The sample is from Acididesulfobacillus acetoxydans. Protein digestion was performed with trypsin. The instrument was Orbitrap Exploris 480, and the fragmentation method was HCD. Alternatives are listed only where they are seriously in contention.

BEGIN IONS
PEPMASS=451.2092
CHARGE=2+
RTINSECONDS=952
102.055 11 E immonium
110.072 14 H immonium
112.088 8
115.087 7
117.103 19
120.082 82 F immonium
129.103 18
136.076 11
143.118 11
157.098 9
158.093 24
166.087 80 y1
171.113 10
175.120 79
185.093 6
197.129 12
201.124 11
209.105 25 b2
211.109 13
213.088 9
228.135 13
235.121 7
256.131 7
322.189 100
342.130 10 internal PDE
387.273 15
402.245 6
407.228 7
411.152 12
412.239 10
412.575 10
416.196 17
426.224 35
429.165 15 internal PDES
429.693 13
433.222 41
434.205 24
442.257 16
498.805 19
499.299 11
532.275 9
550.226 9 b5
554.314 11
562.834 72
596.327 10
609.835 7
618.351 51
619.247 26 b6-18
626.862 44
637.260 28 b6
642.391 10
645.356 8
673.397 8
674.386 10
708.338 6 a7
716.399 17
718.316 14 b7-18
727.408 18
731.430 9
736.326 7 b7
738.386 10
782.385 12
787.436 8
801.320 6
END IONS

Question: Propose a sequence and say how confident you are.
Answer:
#1 AHPDESVF (95%)